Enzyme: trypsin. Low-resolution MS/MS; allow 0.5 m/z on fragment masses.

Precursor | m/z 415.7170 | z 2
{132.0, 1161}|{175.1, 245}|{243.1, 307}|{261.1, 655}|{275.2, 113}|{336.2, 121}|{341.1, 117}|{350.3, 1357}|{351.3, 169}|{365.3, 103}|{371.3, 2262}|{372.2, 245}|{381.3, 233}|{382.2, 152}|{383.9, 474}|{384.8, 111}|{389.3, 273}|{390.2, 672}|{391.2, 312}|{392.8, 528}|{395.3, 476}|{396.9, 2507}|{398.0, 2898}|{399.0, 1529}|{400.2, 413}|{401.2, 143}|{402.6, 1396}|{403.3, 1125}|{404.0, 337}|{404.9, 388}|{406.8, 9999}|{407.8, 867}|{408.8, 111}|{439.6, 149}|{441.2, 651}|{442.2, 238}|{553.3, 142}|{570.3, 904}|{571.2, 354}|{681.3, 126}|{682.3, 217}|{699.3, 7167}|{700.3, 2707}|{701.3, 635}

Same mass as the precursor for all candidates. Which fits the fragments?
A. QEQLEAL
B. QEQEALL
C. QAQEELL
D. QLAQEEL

Answer: D

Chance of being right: 90%
Ion assignments: 132.0 y1, 261.1 y2, 390.2 y3, 441.2 b4, 570.3 b5, 699.3 b6, 243.1 y2-H2O, 681.3 b6-H2O, 682.3 b6-NH3, 406.8 prec-H2O^2, 442.2 b4 iso1, 700.3 b6 iso1